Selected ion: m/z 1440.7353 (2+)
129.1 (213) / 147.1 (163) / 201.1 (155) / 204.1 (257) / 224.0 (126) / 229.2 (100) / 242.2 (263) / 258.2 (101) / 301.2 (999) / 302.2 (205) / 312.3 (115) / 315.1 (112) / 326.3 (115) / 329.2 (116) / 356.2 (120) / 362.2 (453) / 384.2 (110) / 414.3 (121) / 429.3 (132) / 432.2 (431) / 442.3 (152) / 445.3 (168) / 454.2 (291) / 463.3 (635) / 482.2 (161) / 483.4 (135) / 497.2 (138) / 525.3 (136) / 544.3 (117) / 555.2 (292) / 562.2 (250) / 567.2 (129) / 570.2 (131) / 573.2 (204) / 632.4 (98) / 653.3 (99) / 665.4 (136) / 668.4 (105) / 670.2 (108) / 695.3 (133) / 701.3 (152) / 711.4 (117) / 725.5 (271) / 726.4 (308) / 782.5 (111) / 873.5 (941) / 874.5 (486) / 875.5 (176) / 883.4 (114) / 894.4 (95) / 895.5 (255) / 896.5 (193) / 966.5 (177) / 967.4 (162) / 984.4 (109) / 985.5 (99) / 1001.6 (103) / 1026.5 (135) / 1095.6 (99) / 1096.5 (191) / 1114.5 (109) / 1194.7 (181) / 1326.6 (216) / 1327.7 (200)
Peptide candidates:
* WMGSGPLTGLAEIQLPDLQPGSSIMPGK (fairly high)
Modified residues: none | Formula: C128H206N32O39S2 | Error: -0.0 ppm | Matched intensity: 35% | Cleavages seen: 9 of 27 | Measured neutral mass: 2879.456 Da
Fragment matches:
129.1,y1-H2O
147.1,y1
204.1,y2
301.2,y3
414.3,y4-H2O
432.2,y4
632.4,y6
701.3,a7
711.4,b7-H2O or y14-H2O++
873.5,y9
874.5,y9 M+1
1001.6,y10
1114.5,y11
1326.6,y13
1327.7,y13 M+1

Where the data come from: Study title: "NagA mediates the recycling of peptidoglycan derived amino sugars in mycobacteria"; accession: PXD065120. This one is from Mycolicibacterium smegmatis. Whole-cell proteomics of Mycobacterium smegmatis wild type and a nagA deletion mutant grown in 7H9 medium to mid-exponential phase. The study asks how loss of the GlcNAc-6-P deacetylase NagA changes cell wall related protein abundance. Sample details: material: whole cells; medium: Middlebrook 7H9; time: mid-exponential phase (OD600 0.8); genotype: nagA deletion mutant. Proteolytic enzyme: trypsin. Acquisition instrument: Orbitrap Fusion. Fragment m/z values are accurate only to about 0.5.